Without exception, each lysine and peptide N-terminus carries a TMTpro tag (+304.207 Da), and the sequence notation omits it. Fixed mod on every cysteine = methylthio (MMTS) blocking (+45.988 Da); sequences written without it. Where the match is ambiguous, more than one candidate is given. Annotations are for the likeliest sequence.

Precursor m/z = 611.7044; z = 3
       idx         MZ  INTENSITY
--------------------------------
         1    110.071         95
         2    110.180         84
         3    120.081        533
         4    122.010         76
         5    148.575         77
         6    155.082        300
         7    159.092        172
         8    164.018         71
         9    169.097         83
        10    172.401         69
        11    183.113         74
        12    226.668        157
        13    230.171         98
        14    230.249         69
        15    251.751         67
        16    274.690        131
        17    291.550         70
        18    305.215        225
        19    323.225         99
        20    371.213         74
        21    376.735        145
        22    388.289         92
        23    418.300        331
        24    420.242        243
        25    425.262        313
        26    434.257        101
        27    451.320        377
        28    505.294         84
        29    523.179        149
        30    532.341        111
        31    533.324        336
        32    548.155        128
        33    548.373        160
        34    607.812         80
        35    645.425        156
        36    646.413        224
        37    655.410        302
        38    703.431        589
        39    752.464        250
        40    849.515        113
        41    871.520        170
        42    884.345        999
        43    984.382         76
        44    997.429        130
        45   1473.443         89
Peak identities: y1 451.320 | y3 655.410 | y4 752.464 | y4 2+ 376.735 | y5 849.515 | y5 2+ 425.262 | b1 420.242 | b2 533.324 | b3 646.413 | b4 703.431 | b6 871.520 | internal-GP 155.082 | internal-PA 169.097 | imm(F) 120.081 | whole tag 305.215
Candidate: DLIGPALPPGFK
How sure: very strong, 99%
Lower-ranked matches: -
Precursor error: -7.8 ppm
Explained intensity: 50%
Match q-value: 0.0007
Source protein: GPALPP motifs-containing protein 1 (GPALPP1, Q8IXQ4)
Location: 4-15
Organism: Homo sapiens
Observed mass: 1832.091 Da
Stretches of unproven order: P5-A6, G10-F11

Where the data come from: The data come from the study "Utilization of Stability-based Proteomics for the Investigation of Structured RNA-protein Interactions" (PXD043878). Taxon: Homo sapiens. Recorded for this sample: strain: LNCaP; material: nuclear lysate. Cleaved with trypsin. The measurements used Orbitrap Exploris 480 as the mass spectrometer and HCD for fragmentation.